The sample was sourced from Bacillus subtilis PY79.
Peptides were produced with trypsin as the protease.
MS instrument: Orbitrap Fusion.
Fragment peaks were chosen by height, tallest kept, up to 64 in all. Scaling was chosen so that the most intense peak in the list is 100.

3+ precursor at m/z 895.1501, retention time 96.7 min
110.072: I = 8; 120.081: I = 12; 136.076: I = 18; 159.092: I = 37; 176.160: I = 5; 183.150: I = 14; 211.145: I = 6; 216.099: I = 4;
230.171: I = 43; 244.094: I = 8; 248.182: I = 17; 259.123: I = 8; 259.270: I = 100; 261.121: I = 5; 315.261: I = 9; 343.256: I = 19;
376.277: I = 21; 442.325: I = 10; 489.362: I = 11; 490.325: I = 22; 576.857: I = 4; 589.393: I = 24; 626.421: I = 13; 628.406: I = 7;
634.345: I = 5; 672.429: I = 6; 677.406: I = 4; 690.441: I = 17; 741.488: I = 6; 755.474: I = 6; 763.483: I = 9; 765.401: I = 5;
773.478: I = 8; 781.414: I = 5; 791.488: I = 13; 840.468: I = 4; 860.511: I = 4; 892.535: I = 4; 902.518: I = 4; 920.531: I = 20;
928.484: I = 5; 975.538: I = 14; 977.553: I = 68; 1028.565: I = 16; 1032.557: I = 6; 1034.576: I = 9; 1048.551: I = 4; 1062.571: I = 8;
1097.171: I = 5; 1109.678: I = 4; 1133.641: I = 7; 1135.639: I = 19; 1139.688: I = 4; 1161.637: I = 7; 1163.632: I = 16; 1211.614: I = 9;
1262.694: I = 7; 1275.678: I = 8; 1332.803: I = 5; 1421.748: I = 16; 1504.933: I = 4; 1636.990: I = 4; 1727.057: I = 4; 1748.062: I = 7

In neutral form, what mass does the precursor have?
Mass (neutral) 2682.428 Da, computed as (m/z − 1.00728) × 3.

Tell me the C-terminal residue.
Residue: glutamine (Q).

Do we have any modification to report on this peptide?
Modified: yes (a TMT 6/10/11-plex tag on the N-terminus and a TMT 6/10/11-plex tag on K14).

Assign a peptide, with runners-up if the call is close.
(tmt)-IFVTTEGWVPIYEK(tmt)DSVNQ
Match confidence: firm, 99%

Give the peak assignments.
120.081 = F immonium; 136.076 = Y immonium; 159.092 = W immonium; 183.150 = int PI-CO; 211.145 = int PI; 230.171 = intact tag; 244.094 = y2-NH3; 261.121 = y2; 315.261 = a1; 343.256 = b1; 490.325 = b2; 589.393 = b3; 672.429 = b4-H2O; 690.441 = b4; 765.401 = int YEK(tmt)D; 773.478 = b5-H2O; 791.488 = b5; 860.511 = int PIYEK(tmt); 892.535 = a6; 902.518 = b6-H2O; 920.531 = b6; 975.538 = int PIYEK(tmt)D; 977.553 = b7; 1048.551 = y7; 1135.639 = a8; 1163.632 = b8; 1211.614 = y8; 1262.694 = b9; 1421.748 = y10
Probably mixed in: (tmt)-LVWLGDDYAALNTNEDGVVYFNIHHIK(tmt) (4+, m/z 894.48): 376.277 = y1; 442.325 = b2; 489.362 = y2; 626.421 = y3; 628.406 = b3; 741.488 = b4; 763.483 = y4; 1028.565 = b7